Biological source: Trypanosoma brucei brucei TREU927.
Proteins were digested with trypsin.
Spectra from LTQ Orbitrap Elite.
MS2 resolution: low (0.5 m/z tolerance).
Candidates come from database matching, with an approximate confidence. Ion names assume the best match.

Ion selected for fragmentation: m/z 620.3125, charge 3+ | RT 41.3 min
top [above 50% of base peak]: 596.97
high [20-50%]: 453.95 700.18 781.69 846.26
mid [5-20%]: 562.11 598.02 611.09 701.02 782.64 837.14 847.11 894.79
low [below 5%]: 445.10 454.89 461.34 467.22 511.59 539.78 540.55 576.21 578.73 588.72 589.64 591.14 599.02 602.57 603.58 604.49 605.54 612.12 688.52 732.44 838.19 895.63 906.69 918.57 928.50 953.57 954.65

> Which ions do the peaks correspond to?
ion	m/z
y7++	453.95
y9++ +TD	562.11
y11++ +YI	700.18
y12++ +Y	781.69
y13++ +E	846.26
y14++ +P	894.79
y14+++	596.97
b8	953.57
b8 M+1	954.65

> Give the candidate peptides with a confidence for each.
APEYYITDPYRELTK
Match confidence: near certain, 99%

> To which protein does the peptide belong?
P27 protein (Tb11.0300, Q4FKH8), residues 166 to 180; it is shared, with other genes numbering 1.